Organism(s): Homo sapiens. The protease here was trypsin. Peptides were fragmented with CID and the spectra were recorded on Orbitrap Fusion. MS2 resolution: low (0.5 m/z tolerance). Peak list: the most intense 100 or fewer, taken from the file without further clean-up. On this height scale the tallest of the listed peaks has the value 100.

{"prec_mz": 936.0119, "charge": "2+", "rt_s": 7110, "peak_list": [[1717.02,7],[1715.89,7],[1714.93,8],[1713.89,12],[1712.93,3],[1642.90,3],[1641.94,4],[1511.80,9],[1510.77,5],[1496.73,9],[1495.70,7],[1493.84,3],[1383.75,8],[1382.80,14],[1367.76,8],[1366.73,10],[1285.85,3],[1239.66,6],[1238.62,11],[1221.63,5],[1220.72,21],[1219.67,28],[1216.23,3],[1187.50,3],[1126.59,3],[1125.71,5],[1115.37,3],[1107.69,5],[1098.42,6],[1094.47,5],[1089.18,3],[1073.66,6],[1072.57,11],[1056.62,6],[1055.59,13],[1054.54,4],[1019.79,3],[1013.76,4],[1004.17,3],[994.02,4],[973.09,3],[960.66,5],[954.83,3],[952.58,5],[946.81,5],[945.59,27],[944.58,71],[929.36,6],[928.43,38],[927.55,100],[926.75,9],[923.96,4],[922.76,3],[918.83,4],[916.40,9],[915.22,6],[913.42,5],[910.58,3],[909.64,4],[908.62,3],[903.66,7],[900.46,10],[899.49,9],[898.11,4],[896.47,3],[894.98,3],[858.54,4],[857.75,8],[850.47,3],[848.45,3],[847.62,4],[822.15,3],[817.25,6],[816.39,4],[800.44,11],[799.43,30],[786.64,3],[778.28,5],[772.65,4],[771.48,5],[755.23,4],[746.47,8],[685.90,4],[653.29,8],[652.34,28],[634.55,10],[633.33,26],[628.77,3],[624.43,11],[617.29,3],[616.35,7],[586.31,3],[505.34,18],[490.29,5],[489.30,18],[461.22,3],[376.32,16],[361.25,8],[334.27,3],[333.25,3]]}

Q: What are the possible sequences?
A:
#1 [TMT6plex]-MQYFQPTIQEK[TMT6plex], high, 99%

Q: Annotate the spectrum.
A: y1 376.32 | y2 505.34 | y3 633.33 | y4 746.47 | y5 847.62 | y6 944.58 | y7 1072.57 | y8 1219.67 | y9 1382.80 | y10 1510.77 | b1 361.25 | b2 489.30 | b3 652.34 | b4 799.43 | b7 1125.71 | b8 1238.62 | b9 1366.73 | b10 1495.70 | y3-NH3 616.35 | y7-H2O 1054.54 | y7-NH3 1055.59 | y10-NH3 1493.84 | a1 333.25 | a2 461.22 | a3 624.43 | a4 771.48 | a5 899.49 | b2 iso1 490.29 | y3-NH3 iso1 617.29 | b3 iso1 653.29 | b4 iso1 800.44 | y6 iso1 945.59 | y7-NH3 iso1 1056.62 | y7 iso1 1073.66 | b7 iso1 1126.59 | y8 iso1 1220.72 | b8 iso1 1239.66 | b9 iso1 1367.76 | y9 iso1 1383.75

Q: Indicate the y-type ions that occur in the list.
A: y1, y2, y3, y4, y5, y6, y7, y8, y9 and y10.

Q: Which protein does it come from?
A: 5'-3' exoribonuclease 1 (XRN1, Q8IZH2), residues 1246 to 1256.

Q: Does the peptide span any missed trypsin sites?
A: No, none.

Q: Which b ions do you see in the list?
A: b1, b2, b3, b4, b7, b8, b9 and b10.